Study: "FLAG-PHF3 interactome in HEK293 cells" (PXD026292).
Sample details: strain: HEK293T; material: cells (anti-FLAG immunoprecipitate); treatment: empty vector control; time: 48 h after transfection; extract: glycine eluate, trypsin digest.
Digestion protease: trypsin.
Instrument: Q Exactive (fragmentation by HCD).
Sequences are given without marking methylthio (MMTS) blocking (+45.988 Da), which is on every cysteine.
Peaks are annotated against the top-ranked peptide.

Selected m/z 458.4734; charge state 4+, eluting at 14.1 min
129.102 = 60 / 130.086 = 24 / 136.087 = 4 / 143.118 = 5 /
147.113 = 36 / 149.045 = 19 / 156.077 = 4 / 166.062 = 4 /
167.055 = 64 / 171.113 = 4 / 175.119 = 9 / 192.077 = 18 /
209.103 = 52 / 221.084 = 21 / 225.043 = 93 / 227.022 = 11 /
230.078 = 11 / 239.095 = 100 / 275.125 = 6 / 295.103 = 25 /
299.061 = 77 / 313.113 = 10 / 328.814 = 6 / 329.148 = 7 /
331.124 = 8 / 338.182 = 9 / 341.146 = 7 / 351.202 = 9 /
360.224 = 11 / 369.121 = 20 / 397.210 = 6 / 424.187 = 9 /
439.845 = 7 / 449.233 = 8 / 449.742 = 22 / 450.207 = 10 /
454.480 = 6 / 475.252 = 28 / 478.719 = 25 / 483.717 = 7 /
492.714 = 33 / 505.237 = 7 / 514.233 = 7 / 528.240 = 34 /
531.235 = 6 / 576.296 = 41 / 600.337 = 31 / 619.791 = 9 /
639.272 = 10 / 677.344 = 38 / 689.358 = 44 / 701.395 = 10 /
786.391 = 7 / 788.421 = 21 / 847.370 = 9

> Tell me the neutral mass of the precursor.
Computed: 1829.864 Da. Method: (m/z − 1.00728) × 4.

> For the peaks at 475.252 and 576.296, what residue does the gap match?
Between the peaks lies a gap of 101.044, matching threonine (T), for which the residue mass is 101.048.

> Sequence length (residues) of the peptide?
16 residues.

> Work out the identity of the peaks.
y1-H2O 129.102
y1-NH3 130.086
y1 147.113
b2 209.103
internal-TDN-H2O 313.113
b8^3 328.814
internal-DNV 329.148
internal-TDN 331.124
y3 360.224
b7^2 424.187
y4 475.252
b8-H2O^2 483.717
b8^2 492.714
b9^2 528.240
y5 576.296
y6 677.344
b7 847.370

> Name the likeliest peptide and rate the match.
AHKEEDHHAVTTDNVK
How sure: 0.99
Could also be: none

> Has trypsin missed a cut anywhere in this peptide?
Number missed: 1, directly after K3.

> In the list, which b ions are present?
b2, b7, b8 and b9.